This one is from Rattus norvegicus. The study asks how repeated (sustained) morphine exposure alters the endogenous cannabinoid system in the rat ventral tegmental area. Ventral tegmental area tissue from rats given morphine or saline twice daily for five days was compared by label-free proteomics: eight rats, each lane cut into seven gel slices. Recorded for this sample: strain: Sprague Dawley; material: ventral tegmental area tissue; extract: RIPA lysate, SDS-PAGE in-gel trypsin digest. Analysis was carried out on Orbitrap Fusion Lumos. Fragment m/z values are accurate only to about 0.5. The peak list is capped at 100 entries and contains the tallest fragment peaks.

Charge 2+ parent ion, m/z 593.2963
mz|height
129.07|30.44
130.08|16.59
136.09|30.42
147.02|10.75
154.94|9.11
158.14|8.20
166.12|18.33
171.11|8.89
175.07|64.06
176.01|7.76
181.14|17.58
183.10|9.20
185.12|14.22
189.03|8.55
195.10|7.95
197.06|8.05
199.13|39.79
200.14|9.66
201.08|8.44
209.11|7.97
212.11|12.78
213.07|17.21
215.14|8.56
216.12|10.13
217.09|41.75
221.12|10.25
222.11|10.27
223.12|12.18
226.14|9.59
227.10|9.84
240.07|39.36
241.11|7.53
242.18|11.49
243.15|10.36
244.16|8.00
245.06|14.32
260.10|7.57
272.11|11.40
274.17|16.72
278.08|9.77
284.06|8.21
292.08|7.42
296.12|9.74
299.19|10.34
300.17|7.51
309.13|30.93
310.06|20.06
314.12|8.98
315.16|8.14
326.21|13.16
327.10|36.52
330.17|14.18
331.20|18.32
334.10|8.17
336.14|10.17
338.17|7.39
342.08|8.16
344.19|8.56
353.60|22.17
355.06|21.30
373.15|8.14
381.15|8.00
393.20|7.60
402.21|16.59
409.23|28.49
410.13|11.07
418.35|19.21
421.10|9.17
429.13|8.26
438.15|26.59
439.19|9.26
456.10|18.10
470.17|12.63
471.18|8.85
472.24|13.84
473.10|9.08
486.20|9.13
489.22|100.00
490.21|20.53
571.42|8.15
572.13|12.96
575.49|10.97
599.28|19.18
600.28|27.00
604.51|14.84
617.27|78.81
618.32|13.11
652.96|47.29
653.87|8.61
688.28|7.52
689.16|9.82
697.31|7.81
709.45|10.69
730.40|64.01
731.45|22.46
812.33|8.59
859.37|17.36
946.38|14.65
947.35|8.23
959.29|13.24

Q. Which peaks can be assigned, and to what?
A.
  489.22 y4
  617.27 y5
  175.07 y1
  730.40 y6
  240.07 b2
  327.10 b3
  309.13 b3-18 or y5(2+)
  600.28 y5-17
  438.15 b4-18
  731.45 y6 13C
  490.21 y4 13C
  599.28 y5-18
  456.10 b4
  859.37 y7
  274.17 y2
  402.21 y3
  946.38 y8
  472.24 y4-17
  618.32 y5 13C
  212.11 a2
  223.12 b2-17
  299.19 a3
  222.11 b2-18
  947.35 y8 13C
  697.31 b6

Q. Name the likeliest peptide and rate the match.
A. {"[-17.0265]-QQSELQSQVR": 0.99}

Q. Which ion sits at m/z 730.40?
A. m/z 730.40 is labelled y6, which refers to the last 6 residues (LQSQVR), charge 1+.

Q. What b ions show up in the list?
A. b2, b3, b4 and b6.

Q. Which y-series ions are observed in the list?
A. y1, y2, y3, y4, y5, y6, y7 and y8.

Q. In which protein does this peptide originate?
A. LIM and SH3 domain protein 1 (Lasp1, Q99MZ8), residues 76 to 85.